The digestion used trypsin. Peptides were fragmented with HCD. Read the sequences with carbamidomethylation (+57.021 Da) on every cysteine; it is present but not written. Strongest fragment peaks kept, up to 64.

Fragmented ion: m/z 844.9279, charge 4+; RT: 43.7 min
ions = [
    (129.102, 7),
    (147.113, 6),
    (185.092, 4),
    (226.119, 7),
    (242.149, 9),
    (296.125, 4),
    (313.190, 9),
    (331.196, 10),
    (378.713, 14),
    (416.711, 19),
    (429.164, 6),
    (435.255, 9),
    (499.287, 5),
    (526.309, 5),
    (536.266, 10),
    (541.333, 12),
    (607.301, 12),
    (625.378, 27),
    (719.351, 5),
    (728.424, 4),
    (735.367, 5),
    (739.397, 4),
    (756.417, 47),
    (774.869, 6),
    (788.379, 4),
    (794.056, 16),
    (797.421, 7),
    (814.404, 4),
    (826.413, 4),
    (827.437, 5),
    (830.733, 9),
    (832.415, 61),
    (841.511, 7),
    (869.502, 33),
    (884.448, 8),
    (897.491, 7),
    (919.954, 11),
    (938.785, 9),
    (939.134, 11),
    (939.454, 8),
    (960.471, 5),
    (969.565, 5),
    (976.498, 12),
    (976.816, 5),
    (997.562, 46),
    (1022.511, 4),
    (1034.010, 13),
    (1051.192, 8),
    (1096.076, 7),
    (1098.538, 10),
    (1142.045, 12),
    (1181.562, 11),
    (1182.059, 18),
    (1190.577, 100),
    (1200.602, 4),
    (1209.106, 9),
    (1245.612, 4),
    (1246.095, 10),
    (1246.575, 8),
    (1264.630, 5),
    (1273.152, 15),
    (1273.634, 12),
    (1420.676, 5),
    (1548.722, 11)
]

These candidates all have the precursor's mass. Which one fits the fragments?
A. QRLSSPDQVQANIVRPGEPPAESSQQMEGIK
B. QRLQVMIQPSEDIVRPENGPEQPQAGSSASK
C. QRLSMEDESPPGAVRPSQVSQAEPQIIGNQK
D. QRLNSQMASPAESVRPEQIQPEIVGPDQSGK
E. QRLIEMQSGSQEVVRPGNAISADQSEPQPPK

Choice B (QRLQVMIQPSEDIVRPENGPEQPQAGSSASK). b and y ions matched: 1 for A, 27 for B, 1 for C, 2 for D and 1 for E.

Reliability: secure
Identified fragments: y1-H2O at 129.102, y1 at 147.113, int PS at 185.092, int QP at 226.119, int LQ at 242.149, b5^2 at 313.190, b6^2 at 378.713, y9^2 at 416.711, int PSED at 429.164, b7^2 at 435.255, b8^2 at 499.287, b4 at 526.309, y6 at 536.266, y7 at 607.301, b5 at 625.378, a6 at 728.424, y8 at 735.367, b6-NH3 at 739.397, b6 at 756.417, y23^3 at 794.056, y9-H2O at 814.404, y9 at 832.415, a7 at 841.511, b7 at 869.502, b15^2 at 897.491, y18^2 at 919.954, y10 at 960.471, a8 at 969.565, y19^2 at 976.498, b8 at 997.562, y20^2 at 1034.010, b19^2 at 1096.076, y21^2 at 1098.538, y22^2 at 1142.045, y23-H2O^2 at 1181.562, y23-NH3^2 at 1182.059, y23^2 at 1190.577, b21-NH3^2 at 1200.602, b21^2 at 1209.106, y24-H2O^2 at 1245.612, y24-NH3^2 at 1246.095, b22-NH3^2 at 1264.630, b22^2 at 1273.152